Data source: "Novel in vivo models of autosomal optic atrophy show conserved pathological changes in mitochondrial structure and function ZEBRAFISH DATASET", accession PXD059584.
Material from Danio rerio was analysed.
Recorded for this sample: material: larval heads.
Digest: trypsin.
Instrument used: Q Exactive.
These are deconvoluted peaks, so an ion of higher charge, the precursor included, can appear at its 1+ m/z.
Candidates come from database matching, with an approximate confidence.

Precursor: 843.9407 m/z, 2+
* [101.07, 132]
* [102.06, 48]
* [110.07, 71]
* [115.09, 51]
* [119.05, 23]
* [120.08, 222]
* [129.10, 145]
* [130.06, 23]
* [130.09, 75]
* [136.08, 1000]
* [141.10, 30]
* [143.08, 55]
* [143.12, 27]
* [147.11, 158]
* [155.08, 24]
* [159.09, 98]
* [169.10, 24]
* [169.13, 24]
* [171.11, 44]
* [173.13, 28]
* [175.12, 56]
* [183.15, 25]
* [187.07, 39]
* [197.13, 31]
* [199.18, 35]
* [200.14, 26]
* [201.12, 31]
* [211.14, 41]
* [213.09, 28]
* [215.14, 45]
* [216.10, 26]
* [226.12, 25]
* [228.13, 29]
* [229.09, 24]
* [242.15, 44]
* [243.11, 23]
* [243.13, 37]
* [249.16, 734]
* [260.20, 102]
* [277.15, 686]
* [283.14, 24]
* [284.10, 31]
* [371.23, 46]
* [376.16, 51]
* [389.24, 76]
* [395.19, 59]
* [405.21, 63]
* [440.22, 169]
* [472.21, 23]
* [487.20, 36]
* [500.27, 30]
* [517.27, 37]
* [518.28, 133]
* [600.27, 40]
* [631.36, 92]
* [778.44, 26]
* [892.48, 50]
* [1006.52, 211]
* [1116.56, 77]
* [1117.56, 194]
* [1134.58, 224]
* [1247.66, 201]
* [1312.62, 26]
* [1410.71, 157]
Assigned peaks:
y1 +K	147.11
y2 +I	260.20
y3 +E	389.24
y4 +E	518.28
y5 +I	631.36
y6 +F	778.44
y7 +N	892.48
y8 +N	1006.52
y9 +Q	1134.58
y10 +L	1247.66
b2 +YL	277.15
b3 +Y	440.22
y1-H2O	129.10
y1-NH3	130.09
y3-H2O	371.23
y4-H2O	500.27
y9-H2O	1116.56
y9-NH3	1117.56
a2	249.16
int(IE-CO)	215.14
int(NN)	229.09
int(LQ)	242.15
int(QN)	243.11
int(IE)	243.13
int(NNF)	376.16
int(YLQ)	405.21
immonium Q	101.07
immonium E	102.06
immonium F	120.08
immonium Y	136.08
Peptide call: YLYLQNNFIEEIK, high, 99%
Protein: Lumican (lum, Q6IQQ7) | Residues: 74-86 | Organism: Danio rerio | Observed mass: 1685.867 Da